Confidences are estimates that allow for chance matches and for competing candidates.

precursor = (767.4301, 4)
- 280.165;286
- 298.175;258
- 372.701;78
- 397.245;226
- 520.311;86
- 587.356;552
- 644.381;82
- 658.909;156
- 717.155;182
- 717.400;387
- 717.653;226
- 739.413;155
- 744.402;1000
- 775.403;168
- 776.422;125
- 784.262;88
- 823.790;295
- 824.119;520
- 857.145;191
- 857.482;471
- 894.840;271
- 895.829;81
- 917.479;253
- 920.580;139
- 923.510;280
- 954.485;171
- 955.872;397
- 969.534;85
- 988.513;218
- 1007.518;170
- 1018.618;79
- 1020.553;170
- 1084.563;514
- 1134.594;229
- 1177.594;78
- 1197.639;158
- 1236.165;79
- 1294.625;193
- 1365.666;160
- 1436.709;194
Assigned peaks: 744.40 (y6); 372.70 (y6++); 857.48 (y7 +L); 1020.55 (y8 +Y); 1134.59 (y9 +N); 1294.63 (y10 +C[Carbamidomethyl]); 1365.67 (y11 +A); 1436.71 (y12 +A); 775.40 (y13++ +L); 823.79 (y22+++); 923.51 (y25+++ +SLV); 955.87 (y26+++ +P); 717.16 (y26++++); 298.18 (b3 +SLP); 280.17 (b3-H2O); 397.25 (int PSLV); 717.40 (y26++++ 13C); 717.65 (y26++++ 13C2); 824.12 (y22+++ 13C)
Potential peptides:
* SLPSLVPLRIAALNALAAC[Carbamidomethyl]NYLPQSREK isolated at M+1 - 0.90
Modifications: carbamidomethylation on C19
Intensity explained: 61%
Protein match: Transformation/transcription domain-associated protein (TRRAP, Q9Y4A5)
Residues: 1358-1385
Protein's organism: Homo sapiens
Order not fixed by the main ion series: S1-L2, S4-V6, P7-A15, P23-K28

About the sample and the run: The sample was obtained from Homo sapiens. Conditions of this sample: strain: U2OS; treatment: hydroxyurea; time: 24 h; extract: His10-SUMO-2 conjugate purification (denaturing). For digestion, trypsin was used. Fragmented using HCD.